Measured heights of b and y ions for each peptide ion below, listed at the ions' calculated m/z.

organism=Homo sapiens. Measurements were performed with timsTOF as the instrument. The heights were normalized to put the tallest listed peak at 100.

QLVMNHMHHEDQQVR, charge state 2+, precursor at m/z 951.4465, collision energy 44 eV
1. [530.305, 61] (y4+)
2. [645.331, 10] (y5+)
3. [774.374, 100] (y6+)
4. [854.401, 24] (b7+)
5. [911.433, 47] (y7+)
6. [1048.492, 39] (y8+)
7. [1179.532, 30] (y9+)

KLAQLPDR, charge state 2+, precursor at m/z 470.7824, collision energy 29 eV
1. [387.199, 75] (y3+)
2. [500.283, 35] (y4+)
3. [554.366, 31] (b5+)
4. [628.341, 17] (y5+)
5. [699.378, 100] (y6+)
6. [812.462, 76] (y7+)

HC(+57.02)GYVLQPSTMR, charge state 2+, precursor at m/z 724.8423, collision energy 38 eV
1. [518.182, 100] (b4+)
2. [591.292, 93] (y5+)
3. [617.250, 29] (b5+)
4. [719.350, 89] (y6+)
5. [730.334, 94] (b6+)
6. [832.435, 74] (y7+)
7. [931.503, 12] (y8+)
8. [1042.478, 44] (b9+)
9. [1094.566, 66] (y9+)
10. [1151.588, 29] (y10+)
11. [1311.618, 30] (y11+)

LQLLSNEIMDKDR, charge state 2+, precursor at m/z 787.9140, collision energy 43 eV
1. [242.150, 86] (b2+)
2. [355.234, 60] (b3+)
3. [418.241, 94] (y3+)
4. [468.318, 83] (b4+)
5. [533.268, 83] (y4+)
6. [664.308, 78] (y5+)
7. [777.392, 100] (y6+)
8. [906.435, 36] (y7+)
9. [1020.478, 28] (y8+)
10. [1042.560, 28] (b9+)
11. [1107.510, 86] (y9+)
12. [1220.594, 53] (y10+)
13. [1333.678, 74] (y11+)

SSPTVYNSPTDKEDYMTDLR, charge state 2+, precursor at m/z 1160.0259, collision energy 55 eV
1. [288.203, 100] (y2+)
2. [472.240, 61] (b5+)
3. [504.278, 84] (y4+)
4. [635.304, 74] (b6+)
5. [635.318, 57] (y5+)
6. [798.381, 69] (y6+)
7. [836.378, 20] (b8+)
8. [1483.673, 37] (y12+)
9. [1570.705, 22] (y13+)

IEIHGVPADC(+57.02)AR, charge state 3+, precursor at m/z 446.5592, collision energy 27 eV
1. [521.214, 46] (y4+)
2. [550.298, 29] (b5+)
3. [592.251, 100] (y5+)
4. [612.793, 55] (y11++)
5. [649.367, 65] (b6+)
6. [689.304, 97] (y6+)
7. [746.420, 46] (b7+)
8. [845.393, 66] (y8+)